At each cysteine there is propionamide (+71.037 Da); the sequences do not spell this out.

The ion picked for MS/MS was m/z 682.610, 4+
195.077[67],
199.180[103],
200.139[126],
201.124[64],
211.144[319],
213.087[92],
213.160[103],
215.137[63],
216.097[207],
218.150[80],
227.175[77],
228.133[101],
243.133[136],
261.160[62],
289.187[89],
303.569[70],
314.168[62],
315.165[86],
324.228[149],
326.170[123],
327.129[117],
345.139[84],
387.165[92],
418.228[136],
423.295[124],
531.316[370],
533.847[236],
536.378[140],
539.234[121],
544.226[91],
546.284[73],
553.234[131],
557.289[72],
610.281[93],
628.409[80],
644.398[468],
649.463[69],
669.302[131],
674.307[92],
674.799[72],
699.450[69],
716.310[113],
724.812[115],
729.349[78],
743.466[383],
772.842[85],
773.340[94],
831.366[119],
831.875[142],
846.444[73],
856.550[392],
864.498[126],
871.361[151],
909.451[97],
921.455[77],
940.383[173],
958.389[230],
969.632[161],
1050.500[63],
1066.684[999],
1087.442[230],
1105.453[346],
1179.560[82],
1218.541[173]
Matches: {"AVM(+15.99)DHVSDSFLETNVPLLVLIEAAK": 0.99}
Bonds covered: 14 of 24
Protein: Catenin alpha-1 (CTNNA1, F1MM34)
Protein positions: 448-472
Organism: Bos taurus
Precursor neutral mass: 2726.411 Da
Annotation:
y2+ +AK 218.150
y3+ +A 289.187
y4+ +E 418.228
y5+ +I 531.316
y6+ +L 644.398
y7+ +V 743.466
y8+ +L 856.550
y9+ +L 969.632
y10+ +P 1066.684
y10++ 533.847
b6+ 669.302
b8+ +SD 871.361
b9+ +S 958.389
b10+ +F 1105.453
b10++ 553.234
b11+ +L 1218.541
y2-H2O+ 200.139
y2-NH3+ 201.124
b9-H2O+ 940.383
b10-H2O+ 1087.442
b10-H2O++ 544.226
b14-H2O++ 772.842
int. LL-CO 199.180
int. PL 211.144
int. LV 213.160
int. LE-CO 215.137
int. TN 216.097
int. LL 227.175
int. LE 243.133
int. FL 261.160
int. IEA 314.168
int. TNV 315.165
int. PLL 324.228
int. ETN-H2O 327.129
int. ETN 345.139
int. VPLL 423.295
int. PLLVL 536.378
int. PLLVLI 649.463
b14-H2O++ M+1 773.340

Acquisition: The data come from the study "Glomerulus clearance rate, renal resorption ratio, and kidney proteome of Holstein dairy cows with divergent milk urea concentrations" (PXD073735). Source organism: Bos taurus. The sample: strain: German Holstein; material: kidney cortex and medulla; medium: total mixed ration, 15% crude protein. Cleaved with trypsin. The data come from Q Exactive HF.